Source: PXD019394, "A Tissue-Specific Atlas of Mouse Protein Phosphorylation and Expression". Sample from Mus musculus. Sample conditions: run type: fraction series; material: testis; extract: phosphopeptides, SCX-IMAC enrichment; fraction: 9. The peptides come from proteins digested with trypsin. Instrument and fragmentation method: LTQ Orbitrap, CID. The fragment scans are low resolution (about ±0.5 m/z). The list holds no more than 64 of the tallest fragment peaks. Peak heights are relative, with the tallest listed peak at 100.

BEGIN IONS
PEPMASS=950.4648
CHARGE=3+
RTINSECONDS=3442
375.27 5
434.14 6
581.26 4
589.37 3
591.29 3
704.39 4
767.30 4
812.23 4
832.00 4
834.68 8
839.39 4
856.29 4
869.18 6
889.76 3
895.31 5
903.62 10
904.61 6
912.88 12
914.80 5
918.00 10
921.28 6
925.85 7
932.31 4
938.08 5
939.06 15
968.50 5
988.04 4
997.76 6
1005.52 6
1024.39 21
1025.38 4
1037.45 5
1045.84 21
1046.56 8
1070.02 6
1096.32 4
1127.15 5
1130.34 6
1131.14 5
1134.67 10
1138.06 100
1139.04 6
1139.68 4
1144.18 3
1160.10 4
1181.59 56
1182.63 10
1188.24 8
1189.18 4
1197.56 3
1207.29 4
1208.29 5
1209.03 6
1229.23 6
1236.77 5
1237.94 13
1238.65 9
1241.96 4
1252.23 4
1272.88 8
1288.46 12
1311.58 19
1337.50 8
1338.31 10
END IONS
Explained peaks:
ion	m/z
y19 2+	1045.84
b12	1311.58
y23 2+	1237.94
b17 2+ or y25 3+	912.88
y24 2+	1288.46
b25 2+	1338.31
y4	434.14
y8	968.50
b3	375.27
y10	1096.32
y7	839.39
b8	856.29
y5	581.26
b5	589.37
y11	1197.56
Peptide candidates:
1. IC(cam)TVDGIPARLDILDTAGQ(deam)EEFGAMR (favoured)
2. IC(cam)TVDGIPARLDILDTAGQEEFGAMR with an M+1 precursor (outside chance)
Organism: Mus musculus | Observed mass: 2848.373 Da